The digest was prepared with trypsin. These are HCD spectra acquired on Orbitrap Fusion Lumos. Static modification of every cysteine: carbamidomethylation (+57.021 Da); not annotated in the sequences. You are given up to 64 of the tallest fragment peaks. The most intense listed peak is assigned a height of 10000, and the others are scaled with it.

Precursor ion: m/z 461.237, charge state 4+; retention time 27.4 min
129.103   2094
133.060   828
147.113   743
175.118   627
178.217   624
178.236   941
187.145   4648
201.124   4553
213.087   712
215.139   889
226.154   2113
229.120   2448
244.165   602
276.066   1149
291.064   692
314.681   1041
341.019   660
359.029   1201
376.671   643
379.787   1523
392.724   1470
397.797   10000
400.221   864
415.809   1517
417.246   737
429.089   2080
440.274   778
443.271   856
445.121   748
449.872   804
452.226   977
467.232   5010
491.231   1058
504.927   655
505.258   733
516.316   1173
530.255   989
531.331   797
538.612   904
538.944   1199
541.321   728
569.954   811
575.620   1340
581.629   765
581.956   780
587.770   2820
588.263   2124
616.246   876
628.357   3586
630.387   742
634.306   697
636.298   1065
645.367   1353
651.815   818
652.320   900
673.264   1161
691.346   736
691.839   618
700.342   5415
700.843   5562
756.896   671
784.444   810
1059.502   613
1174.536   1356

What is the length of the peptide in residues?
Length: 16 residues.

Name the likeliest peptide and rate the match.
1) VETLPKN(deam)CDGVSTHRK - confident, 99%

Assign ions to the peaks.
- 129.103: y1-H2O
- 147.113: y1
- 201.124: a2
- 229.120: b2
- 314.681: y5++
- 392.724: y7++
- 440.274: y3
- 467.232: y12+++
- 504.927: y13+++
- 505.258: y13+++ iso1
- 530.255: y9++
- 538.612: y14+++
- 538.944: y14+++ iso1
- 541.321: y4
- 581.629: y15+++
- 587.770: y10++
- 616.246: internal PKN(deam)CD
- 628.357: y5
- 651.815: y11++
- 652.320: y11++ iso1
- 673.264: internal PKN(deam)CDG
- 691.346: y12-H2O++
- 691.839: y12-NH3++
- 700.342: y12++
- 700.843: y12++ iso1
- 756.896: y13++
- 784.444: y7
- 1059.502: y9
- 1174.536: y10

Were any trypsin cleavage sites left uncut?
The number of missed sites is 2: after K6 and R15.

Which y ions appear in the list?
y1, y3, y4, y5, y7, y9, y10, y11, y12, y13, y14 and y15.